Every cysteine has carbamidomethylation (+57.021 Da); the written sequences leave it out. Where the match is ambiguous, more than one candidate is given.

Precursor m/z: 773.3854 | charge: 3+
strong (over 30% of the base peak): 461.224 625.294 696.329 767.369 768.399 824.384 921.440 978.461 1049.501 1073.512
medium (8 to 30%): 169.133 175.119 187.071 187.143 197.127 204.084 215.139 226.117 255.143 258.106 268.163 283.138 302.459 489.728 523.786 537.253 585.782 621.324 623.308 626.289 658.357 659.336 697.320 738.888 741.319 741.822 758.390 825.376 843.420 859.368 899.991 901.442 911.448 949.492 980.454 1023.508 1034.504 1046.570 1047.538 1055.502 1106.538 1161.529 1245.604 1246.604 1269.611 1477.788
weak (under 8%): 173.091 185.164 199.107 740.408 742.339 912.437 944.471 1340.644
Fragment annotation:
978.461  y10
1049.501  y11
921.440  y9
1073.512  b11
461.224  y9++
696.329  y6
625.294  y5
824.384  y8
767.369  y7
1055.502  b11-H2O
215.139  b2
175.119  y1
187.071  int. AD
489.728  y10++
1246.604  y13 iso1
197.127  b2-H2O
226.117  int. AGP
283.138  int. AGPG
1245.604  y13
187.143  a2
537.253  b11++
258.106  int. AGE
1269.611  b13
623.308  y13++
268.163  int. PVA
585.782  b12++
1340.644  b14
Match: LTSADKN[+0.9840]GLGDPVAGPGAAGEYTR [moderate]
Precursor neutral mass: 2317.134 Da

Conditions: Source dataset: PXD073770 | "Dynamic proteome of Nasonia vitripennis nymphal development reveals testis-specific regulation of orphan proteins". The sample originates from Nasonia vitripennis. Digest: trypsin. Instrument for these spectra: Q Exactive HF.